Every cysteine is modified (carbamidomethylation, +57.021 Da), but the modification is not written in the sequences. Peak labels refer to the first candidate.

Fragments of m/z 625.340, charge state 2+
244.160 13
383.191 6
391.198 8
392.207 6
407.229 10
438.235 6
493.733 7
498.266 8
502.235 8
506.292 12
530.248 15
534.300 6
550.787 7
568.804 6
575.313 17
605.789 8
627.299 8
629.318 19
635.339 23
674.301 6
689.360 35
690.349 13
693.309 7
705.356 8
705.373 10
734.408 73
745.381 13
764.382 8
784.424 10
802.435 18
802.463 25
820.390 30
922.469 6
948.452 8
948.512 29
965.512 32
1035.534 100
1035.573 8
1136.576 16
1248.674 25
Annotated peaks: 407.229 y3, 506.292 y4, 635.339 y5, 734.408 y6, 948.512 y8, 1035.534 y9, 1136.576 y10, 568.804 y10++
Proposed peptide: ITSDVVEVYPK (99%)
Calculated monoisotopic mass: 1248.6602 Da | Explained intensity: 40% | Protein match: Phenylalanine--tRNA ligase beta subunit (pheT, A0A1M5SIL1) | Position in protein: 401-411 | Protein's organism: Flavobacterium johnsoniae | Measured neutral mass: 1248.665 Da | Stretches of unproven order: D4-V5, Y9-K11

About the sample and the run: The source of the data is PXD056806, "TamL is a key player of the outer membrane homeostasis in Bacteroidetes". The material is from Flavobacterium johnsoniae. Sample conditions: medium: CYE medium. The enzyme used for digestion was trypsin. What were the spectra measured on? timsTOF Pro.